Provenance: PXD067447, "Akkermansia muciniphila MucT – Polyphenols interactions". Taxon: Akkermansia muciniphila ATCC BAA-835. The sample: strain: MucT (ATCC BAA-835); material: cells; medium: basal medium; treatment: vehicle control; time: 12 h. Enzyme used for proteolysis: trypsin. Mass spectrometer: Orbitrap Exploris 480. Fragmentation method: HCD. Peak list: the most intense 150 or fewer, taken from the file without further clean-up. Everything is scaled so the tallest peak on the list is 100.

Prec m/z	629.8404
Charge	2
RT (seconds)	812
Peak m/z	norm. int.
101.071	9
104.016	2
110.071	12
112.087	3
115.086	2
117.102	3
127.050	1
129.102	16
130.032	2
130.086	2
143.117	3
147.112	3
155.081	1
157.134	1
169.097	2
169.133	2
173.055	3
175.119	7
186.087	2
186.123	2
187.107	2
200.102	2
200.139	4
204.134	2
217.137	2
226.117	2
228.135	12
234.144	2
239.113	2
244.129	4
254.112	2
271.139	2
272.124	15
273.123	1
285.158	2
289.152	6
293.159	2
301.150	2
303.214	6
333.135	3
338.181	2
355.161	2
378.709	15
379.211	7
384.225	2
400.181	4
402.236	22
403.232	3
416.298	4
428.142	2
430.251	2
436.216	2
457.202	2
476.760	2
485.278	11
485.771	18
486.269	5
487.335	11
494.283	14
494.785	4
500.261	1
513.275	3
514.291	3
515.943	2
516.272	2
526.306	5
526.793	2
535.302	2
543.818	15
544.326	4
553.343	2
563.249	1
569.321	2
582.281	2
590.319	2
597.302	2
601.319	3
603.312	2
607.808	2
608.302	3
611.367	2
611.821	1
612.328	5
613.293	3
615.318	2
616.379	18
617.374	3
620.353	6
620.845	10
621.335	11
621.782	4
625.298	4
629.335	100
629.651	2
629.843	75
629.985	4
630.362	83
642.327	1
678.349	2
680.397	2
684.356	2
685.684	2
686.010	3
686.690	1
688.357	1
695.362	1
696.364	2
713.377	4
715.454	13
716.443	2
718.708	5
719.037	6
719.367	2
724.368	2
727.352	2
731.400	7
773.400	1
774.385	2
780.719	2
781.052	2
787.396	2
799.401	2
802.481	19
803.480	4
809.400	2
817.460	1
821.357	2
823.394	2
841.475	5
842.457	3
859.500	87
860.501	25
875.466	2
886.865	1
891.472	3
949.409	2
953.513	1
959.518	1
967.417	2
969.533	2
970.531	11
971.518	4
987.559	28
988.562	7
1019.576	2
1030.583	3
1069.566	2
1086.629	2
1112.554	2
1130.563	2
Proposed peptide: GDVQGSVEAIRK
Estimated confidence: high, 99%
Mods: none | Error: -1.2 ppm | Intensity explained: 51% | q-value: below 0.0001 | Protein match: Translation initiation factor IF-2 (infB, B2UQQ3) | Protein positions: 490-501 | Organism: Akkermansia muciniphila | Order not shown by the fragments: G1-D2
Fragment annotation:
m/z 147.112: y1 +K
m/z 303.214: y2 +R
m/z 416.298: y3 +I
m/z 487.335: y4 +A
m/z 616.379: y5 +E
m/z 715.454: y6 +V
m/z 802.481: y7 +S
m/z 859.500: y8 +G
m/z 430.251: y8++
m/z 987.559: y9 +Q
m/z 494.283: y9++
m/z 1086.629: y10 +V
m/z 543.818: y10++
m/z 173.055: b2 +GD
m/z 272.124: b3 +V
m/z 400.181: b4 +Q
m/z 457.202: b5 +G
m/z 1112.554: b11
m/z 129.102: y1-H2O
m/z 130.086: y1-NH3
m/z 970.531: y9-NH3
m/z 485.278: y9-H2O++
m/z 485.771: y9-NH3++
m/z 535.302: y10-NH3++
m/z 254.112: b3-H2O
m/z 625.298: b7-H2O
m/z 244.129: a3
m/z 620.845: p-H2O++
m/z 621.335: p-NH3++
m/z 629.843: p++
m/z 169.097: internal-SV-H2O
m/z 186.087: internal-QG
m/z 187.107: internal-SV
m/z 200.139: internal-VQ-CO
m/z 228.135: internal-VQ
m/z 285.158: internal-VQG
m/z 101.071: immonium Q
m/z 112.087: immonium R-NH3
m/z 486.269: y9-NH3++ isotope
m/z 494.785: y9++ isotope
m/z 803.480: y7 isotope
m/z 860.501: y8 isotope
m/z 988.562: y9 isotope